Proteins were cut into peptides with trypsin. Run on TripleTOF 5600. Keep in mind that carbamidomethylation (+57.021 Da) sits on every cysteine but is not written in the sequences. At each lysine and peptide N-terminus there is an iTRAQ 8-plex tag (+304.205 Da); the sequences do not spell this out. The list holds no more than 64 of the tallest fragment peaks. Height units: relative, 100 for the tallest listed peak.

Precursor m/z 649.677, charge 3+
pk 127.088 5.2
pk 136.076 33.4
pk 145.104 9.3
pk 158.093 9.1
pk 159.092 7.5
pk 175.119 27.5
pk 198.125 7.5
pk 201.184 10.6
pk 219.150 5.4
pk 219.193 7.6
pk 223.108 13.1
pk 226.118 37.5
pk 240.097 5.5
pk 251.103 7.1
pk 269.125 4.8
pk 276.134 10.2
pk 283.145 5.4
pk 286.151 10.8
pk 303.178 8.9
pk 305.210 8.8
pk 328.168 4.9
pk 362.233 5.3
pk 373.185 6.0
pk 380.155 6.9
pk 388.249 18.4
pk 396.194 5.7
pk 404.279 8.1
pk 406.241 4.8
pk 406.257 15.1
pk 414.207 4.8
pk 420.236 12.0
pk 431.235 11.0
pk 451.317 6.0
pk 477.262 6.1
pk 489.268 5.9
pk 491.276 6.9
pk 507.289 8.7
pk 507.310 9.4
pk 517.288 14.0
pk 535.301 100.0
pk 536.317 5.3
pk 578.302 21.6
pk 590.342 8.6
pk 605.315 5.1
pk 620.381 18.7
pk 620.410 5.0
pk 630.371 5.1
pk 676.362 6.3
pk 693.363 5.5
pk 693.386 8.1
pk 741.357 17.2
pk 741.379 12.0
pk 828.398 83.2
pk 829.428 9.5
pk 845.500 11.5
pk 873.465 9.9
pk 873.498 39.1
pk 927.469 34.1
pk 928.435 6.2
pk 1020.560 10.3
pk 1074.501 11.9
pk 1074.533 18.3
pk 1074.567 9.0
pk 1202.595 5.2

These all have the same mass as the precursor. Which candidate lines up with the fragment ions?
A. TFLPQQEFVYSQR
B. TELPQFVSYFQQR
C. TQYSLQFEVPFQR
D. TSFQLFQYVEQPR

B fits best. Matches (b and y ions) = 4 for A, 13 for B, 3 for C and 2 for D.

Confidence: 99%
Matched peaks:
mz,ion
535.301,b_2
828.398,y_6
873.498,b_5
226.118,int(PQ)
927.469,y_7
136.076,immonium Y
175.119,y_1
578.302,y_4
620.381,a_3
1074.533,y_8
741.357,y_5
406.257,b_1
517.288,b_2-H2O
223.108,int(SY-CO)
845.500,a_5
431.235,y_3
286.151,y_2-NH3
1020.560,b_6
276.134,int(QF)
507.310,a_2
158.093,y_1-NH3
303.178,y_2
305.210,intact tag
198.125,int(PQ-CO)
251.103,int(SY)
373.185,int(PQF)
1202.595,y_9
630.371,b_3-H2O
414.207,y_3-NH3